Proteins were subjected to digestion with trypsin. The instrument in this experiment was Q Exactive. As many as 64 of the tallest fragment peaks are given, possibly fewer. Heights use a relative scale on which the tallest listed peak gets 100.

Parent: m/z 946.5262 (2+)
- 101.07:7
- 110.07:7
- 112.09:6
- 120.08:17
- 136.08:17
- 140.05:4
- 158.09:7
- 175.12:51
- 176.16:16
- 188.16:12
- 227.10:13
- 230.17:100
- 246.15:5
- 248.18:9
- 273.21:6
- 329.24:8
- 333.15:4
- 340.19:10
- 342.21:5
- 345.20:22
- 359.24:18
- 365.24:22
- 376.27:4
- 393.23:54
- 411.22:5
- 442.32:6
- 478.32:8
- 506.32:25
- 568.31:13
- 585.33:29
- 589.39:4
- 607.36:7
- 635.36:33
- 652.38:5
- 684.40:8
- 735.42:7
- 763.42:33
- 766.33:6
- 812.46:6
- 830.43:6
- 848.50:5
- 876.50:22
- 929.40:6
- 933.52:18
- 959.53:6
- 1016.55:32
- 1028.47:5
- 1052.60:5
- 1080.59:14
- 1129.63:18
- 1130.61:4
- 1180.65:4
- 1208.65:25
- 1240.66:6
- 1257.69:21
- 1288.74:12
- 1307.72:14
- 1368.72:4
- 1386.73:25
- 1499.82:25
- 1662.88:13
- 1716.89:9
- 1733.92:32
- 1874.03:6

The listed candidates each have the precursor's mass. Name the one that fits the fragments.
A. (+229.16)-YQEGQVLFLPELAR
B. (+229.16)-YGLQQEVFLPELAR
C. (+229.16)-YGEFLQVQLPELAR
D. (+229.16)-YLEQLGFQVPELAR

Option D. Matching b and y ions: 7 for A, 7 for B, 7 for C and 21 for D.

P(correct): 99%
Fragment matches: {"101.07": "immonium Q", "112.09": "immonium R-NH3", "120.08": "immonium F", "136.08": "immonium Y", "158.09": "y1-NH3", "175.12": "y1", "227.10": "PE internal", "230.17": "intact tag", "246.15": "y2", "333.15": "GFQ internal", "340.19": "PEL internal", "342.21": "y3-NH3", "359.24": "y3", "365.24": "a1", "393.23": "b1", "411.22": "PELA internal", "478.32": "a2", "506.32": "b2", "568.31": "y5-NH3", "585.33": "y5", "607.36": "a3", "635.36": "b3", "684.40": "y6", "735.42": "a4", "763.42": "b4", "812.46": "y7", "848.50": "a5", "876.50": "b5", "933.52": "b6", "959.53": "y8", "1016.55": "y9", "1052.60": "a7", "1080.59": "b7", "1129.63": "y10", "1180.65": "a8", "1208.65": "b8", "1240.66": "y11-NH3", "1257.69": "y11", "1307.72": "b9", "1368.72": "y12-H2O", "1386.73": "y12", "1499.82": "y13"}